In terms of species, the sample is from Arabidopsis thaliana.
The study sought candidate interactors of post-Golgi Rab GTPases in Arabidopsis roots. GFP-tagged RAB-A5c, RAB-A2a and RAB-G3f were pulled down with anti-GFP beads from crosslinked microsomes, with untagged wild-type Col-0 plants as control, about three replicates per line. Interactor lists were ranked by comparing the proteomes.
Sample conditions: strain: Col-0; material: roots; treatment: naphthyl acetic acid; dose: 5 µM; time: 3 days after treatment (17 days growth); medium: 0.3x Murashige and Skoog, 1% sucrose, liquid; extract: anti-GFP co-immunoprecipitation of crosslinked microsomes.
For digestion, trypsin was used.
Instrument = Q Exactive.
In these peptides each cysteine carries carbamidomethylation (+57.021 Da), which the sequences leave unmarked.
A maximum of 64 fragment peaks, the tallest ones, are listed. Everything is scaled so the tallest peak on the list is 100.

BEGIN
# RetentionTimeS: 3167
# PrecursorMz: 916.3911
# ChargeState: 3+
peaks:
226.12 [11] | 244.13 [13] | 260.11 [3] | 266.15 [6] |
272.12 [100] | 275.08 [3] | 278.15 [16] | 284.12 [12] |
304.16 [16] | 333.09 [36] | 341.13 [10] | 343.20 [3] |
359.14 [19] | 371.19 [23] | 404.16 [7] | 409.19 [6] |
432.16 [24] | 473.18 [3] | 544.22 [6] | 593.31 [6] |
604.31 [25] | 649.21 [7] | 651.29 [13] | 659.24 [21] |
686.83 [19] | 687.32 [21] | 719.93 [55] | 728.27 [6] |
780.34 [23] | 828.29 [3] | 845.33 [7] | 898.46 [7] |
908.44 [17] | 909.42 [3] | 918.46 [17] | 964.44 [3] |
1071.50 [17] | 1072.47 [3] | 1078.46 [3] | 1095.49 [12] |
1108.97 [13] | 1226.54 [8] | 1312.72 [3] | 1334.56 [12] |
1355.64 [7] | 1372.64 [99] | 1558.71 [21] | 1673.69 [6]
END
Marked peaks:
* 272.12 = b3
* 1372.64 = y11
* 780.34 = y6
* 371.19 = b4
* 687.32 = y11^2+ isotope
* 1558.71 = y13
* 359.14 = internal CPT
* 686.83 = y11^2+
* 908.44 = y7
* 1071.50 = y8
* 278.15 = y2
* 244.13 = a3
* 651.29 = y5
* 1108.97 = y19^2+
* 284.12 = internal GEP
* 341.13 = internal CPT-H2O
* 544.22 = internal PTCNA
* 409.19 = y3
* 593.31 = internal PGFYK
* 473.18 = internal PTCN
* 260.11 = internal VC
* 275.08 = internal CN
* 343.20 = a4
Candidate sequences:
- GDVVCPTCNADGEPGFYKENQMMK: 90%
Theoretical neutral mass: 2746.1495 Da | Matched intensity: 60% | Bond coverage: 11 of 23 | Measured neutral mass: 2746.151 Da